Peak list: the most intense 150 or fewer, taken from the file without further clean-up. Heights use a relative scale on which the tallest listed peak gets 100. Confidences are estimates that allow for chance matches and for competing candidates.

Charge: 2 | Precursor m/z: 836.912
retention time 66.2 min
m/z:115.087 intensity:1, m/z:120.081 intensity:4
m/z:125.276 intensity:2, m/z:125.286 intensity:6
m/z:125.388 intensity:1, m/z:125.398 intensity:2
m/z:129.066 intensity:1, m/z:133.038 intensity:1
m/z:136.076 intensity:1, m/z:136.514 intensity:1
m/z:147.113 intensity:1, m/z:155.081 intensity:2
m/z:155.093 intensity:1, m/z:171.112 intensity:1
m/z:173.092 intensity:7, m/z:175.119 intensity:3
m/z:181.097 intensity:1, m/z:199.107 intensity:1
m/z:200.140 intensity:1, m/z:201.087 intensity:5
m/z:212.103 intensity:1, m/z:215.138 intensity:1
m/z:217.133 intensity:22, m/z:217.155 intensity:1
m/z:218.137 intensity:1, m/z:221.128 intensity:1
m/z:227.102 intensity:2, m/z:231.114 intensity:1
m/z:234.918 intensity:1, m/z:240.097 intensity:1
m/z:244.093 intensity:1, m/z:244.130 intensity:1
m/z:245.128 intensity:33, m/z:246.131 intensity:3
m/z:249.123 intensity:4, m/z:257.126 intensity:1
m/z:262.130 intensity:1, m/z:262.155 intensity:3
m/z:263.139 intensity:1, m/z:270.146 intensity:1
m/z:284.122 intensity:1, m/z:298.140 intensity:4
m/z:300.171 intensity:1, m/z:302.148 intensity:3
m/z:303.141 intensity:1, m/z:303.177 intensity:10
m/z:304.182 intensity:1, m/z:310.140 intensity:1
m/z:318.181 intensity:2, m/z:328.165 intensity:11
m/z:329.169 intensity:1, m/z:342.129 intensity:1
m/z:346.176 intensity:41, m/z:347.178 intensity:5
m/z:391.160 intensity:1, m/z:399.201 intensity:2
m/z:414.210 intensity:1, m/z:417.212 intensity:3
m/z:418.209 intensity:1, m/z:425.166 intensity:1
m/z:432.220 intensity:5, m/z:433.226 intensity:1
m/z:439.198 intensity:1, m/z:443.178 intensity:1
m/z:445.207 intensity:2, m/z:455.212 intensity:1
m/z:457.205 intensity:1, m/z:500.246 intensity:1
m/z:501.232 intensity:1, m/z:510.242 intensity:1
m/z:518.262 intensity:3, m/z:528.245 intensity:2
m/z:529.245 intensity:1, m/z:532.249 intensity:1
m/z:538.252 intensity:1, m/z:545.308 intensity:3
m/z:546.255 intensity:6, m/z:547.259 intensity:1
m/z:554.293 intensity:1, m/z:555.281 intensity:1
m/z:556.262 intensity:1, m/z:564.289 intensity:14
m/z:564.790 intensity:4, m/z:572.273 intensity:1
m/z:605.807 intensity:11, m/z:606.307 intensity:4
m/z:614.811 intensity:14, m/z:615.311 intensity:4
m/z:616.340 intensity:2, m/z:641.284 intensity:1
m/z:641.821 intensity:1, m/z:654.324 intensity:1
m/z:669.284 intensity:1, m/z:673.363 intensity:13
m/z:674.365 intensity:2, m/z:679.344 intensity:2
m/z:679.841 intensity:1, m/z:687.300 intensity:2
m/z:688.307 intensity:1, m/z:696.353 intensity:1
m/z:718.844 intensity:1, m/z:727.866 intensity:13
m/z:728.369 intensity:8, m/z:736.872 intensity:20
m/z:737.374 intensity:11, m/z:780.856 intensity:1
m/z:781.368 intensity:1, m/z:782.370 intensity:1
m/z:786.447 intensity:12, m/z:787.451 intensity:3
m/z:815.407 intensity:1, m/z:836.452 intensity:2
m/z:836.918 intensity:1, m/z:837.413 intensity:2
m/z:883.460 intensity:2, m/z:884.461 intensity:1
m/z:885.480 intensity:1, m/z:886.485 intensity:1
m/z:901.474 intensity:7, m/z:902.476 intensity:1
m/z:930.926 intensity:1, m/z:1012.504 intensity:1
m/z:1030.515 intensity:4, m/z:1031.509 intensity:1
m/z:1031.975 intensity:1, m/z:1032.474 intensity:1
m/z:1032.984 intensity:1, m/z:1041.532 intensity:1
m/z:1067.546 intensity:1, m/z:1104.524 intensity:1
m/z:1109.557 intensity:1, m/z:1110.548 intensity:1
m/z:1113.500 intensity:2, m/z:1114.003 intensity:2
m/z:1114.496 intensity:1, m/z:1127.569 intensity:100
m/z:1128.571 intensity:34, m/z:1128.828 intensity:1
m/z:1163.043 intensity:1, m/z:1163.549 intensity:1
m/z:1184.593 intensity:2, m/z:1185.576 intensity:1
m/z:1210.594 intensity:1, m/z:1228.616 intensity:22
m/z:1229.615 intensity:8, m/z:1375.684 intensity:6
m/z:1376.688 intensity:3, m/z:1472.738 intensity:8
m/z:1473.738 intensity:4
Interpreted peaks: imm(F) (120.081), internal GA (129.066), internal LG (171.112), a2 (173.092), y1 (175.119), internal TP-H2O (181.097), internal TP (199.107), b2 (201.087), internal PF-CO (217.133), internal PF-CO isotope (218.137), internal FT-CO (221.128), internal EP (227.102), internal FT-H2O (231.114), internal PF (245.128), internal PF isotope (246.131), internal FT (249.123), a3 (270.146), b3 (298.140), y2 (303.177), y2 isotope (304.182), internal PFT-H2O (328.165), internal PFT-H2O isotope (329.169), internal PED (342.129), internal PFT (346.176), internal PFT isotope (347.178), y3-H2O (414.210), a4 (417.212), y3 (432.220), y3 isotope (433.226), internal TPED (443.178), b4 (445.207), internal PEDL (455.212), a5 (518.262), b5-H2O (528.245), b5-H2O isotope (529.245), y4 (545.308), b5 (546.255), b5 isotope (547.259), y10-H2O 2+ (555.281), y10 2+ (564.289), y10 2+ isotope (564.790), internal PFTPE (572.273), y11-H2O 2+ (605.807), y11-H2O 2+ isotope (606.307), y11 2+ (614.811), y11 2+ isotope (615.311), y5 (616.340), y6 (673.363), y6 isotope (674.365), y12-H2O 2+ (679.344), y12-H2O 2+ isotope (679.841), internal PFTPED (687.300), internal PFTPED isotope (688.307), y13-H2O 2+ (727.866), y13-H2O 2+ isotope (728.369), y13 2+ (736.872), y13 2+ isotope (737.374), y7 (786.447), y7 isotope (787.451), parent 2+ (836.918), y8-H2O (883.460), y8-H2O isotope (884.461), y8 (901.474), y8 isotope (902.476), y9-H2O (1012.504), y9 (1030.515), y10-H2O (1109.557), y10-NH3 (1110.548), y10 (1127.569), y10 isotope (1128.571), y11 (1228.616), y11 isotope (1229.615), y12 (1375.684), y12 isotope (1376.688), y13 (1472.738), y13 isotope (1473.738)
Possible sequences:
  AEPFTPEDLGAIEQR | 99%
Modified residues: none
Elemental formula: C73H113N19O26
Cleavages seen: 13 of 14
Residues whose order the peaks leave open: A1-E2

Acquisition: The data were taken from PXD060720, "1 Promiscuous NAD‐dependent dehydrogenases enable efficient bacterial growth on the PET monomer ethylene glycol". The sample was sourced from Paracoccus denitrificans SD1. Experimental condition: material: cells. Digestion of the proteins employed trypsin. Spectra were recorded on Orbitrap Exploris 480 using HCD fragmentation.